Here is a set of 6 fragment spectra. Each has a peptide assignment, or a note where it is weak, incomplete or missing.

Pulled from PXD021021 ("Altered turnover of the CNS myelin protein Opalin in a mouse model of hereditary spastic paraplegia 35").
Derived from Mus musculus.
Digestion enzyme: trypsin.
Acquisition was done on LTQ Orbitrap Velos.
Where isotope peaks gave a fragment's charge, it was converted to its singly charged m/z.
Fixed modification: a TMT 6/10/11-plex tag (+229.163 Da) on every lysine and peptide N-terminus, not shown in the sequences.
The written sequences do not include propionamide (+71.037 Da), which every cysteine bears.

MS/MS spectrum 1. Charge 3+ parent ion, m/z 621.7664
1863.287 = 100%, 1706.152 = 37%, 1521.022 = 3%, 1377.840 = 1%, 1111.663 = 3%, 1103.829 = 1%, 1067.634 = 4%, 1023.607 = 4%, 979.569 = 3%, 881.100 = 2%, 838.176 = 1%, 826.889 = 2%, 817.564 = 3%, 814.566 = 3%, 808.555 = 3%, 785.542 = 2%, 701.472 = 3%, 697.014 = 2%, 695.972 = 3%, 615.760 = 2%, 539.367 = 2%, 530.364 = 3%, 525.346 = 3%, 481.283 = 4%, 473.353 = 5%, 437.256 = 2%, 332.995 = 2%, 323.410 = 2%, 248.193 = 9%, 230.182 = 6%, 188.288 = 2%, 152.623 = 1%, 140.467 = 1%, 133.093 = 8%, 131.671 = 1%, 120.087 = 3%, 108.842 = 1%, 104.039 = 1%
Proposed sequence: unassigned

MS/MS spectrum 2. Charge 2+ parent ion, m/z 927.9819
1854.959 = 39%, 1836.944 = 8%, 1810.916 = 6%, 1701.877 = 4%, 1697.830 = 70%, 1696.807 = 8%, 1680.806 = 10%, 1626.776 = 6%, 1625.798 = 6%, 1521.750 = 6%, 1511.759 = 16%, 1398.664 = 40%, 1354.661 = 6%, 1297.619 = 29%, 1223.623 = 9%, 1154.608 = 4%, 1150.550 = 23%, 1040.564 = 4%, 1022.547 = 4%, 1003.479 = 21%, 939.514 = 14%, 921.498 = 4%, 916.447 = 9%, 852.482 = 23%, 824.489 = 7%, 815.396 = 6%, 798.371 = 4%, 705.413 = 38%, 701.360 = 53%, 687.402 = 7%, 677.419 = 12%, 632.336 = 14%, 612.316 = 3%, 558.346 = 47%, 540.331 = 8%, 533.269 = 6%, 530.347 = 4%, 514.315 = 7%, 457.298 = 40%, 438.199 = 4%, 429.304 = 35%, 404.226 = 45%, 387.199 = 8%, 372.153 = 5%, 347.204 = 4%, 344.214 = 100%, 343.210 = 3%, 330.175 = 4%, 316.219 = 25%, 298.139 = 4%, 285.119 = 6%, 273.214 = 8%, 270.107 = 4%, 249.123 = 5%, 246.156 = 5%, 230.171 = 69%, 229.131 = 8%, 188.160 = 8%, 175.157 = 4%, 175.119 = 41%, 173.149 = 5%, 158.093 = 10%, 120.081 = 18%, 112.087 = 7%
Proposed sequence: no reliable match

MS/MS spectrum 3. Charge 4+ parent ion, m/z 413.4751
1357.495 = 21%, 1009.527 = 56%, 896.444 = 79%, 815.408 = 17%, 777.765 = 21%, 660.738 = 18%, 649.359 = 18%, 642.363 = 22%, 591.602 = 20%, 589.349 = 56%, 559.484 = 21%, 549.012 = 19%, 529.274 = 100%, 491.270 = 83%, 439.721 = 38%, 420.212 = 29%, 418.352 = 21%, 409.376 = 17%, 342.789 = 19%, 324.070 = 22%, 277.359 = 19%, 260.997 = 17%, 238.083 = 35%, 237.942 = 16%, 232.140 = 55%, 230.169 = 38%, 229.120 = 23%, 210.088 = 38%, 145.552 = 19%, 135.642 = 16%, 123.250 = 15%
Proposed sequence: no reliable match

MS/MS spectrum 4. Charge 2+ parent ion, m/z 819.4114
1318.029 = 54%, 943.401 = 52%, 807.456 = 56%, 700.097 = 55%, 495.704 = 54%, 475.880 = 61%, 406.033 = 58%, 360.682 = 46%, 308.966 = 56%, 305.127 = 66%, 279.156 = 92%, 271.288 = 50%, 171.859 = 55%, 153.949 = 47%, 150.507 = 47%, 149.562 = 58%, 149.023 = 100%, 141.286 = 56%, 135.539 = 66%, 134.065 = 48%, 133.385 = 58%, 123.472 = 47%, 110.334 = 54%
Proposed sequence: unassigned

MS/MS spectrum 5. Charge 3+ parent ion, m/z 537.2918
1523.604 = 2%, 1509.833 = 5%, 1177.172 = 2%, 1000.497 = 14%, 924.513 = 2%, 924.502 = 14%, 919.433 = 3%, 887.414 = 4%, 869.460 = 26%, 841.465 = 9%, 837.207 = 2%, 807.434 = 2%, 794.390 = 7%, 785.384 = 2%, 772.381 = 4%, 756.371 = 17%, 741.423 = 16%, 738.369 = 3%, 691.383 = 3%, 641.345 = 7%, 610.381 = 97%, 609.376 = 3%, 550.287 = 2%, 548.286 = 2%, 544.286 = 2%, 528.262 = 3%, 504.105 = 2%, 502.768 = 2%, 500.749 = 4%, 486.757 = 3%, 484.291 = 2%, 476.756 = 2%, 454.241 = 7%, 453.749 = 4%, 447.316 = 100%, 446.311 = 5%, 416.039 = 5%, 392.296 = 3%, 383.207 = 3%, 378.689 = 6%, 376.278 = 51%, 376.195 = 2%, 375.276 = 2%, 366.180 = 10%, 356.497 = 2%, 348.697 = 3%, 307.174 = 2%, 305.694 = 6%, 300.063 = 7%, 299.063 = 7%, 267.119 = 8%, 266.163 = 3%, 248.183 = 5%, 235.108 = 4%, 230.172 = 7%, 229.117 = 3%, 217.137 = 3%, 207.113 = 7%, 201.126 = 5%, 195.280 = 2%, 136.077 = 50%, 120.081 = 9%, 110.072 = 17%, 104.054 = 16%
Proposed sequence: unknown

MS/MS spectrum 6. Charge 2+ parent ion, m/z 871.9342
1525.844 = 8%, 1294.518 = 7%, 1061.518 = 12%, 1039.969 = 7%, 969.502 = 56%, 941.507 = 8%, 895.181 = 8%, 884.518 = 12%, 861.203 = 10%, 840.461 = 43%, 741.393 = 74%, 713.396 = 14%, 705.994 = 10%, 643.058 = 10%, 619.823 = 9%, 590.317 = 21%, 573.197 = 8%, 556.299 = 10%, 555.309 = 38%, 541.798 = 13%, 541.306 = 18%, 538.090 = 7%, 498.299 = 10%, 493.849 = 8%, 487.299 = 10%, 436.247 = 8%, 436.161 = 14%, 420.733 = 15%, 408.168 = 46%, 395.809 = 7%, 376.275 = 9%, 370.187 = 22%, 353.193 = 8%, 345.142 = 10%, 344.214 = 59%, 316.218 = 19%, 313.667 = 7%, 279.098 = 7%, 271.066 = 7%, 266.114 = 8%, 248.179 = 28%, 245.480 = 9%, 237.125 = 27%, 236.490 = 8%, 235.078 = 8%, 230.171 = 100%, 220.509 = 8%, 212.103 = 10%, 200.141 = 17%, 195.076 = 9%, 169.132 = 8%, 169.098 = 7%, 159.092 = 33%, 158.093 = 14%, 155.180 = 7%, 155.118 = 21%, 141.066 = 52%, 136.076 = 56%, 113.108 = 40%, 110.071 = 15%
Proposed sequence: unknown